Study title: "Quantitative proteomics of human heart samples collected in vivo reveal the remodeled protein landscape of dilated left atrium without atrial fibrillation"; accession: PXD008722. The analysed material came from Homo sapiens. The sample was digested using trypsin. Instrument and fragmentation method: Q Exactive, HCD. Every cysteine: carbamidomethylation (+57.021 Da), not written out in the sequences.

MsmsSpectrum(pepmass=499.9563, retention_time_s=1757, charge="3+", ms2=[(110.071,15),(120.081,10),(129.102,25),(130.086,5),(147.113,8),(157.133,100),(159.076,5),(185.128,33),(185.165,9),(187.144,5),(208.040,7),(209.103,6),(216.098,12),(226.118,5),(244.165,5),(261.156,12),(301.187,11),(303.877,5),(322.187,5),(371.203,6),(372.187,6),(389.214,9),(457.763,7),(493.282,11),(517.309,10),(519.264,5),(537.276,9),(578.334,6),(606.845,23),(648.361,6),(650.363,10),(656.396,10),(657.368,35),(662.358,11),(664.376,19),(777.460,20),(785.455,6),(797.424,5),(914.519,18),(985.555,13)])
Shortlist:
1. ALTGGIAHLFKQNK | 99%
Theoretical neutral mass: 1496.8463 Da; Matched intensity: 81%; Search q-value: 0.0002; Species: Homo sapiens; Measured neutral mass: 1496.847 Da; Stretches of unproven order: A1-L2, G5-I6
Assigned peaks: a_2 = 157.133, y_12(2+) = 657.368, b_2 = 185.128, y_1-H2O = 129.102, y_11(2+) = 606.845, y_6 = 777.460, y_5 = 664.376, y_7 = 914.519, imm(H) = 110.071, y_8 = 985.555, internal-TGG = 216.098, y_2 = 261.156, y_8(2+) = 493.282, y_4 = 517.309, imm(F) = 120.081, y_3 = 389.214, y_1 = 147.113, y_7(2+) = 457.763, y_3-NH3 = 372.187, y_12-H2O(2+) = 648.361, internal-AH = 209.103, y_10(2+) = 578.334, y_3-H2O = 371.203, internal-TG = 159.076, y_1-NH3 = 130.086, internal-IAH = 322.187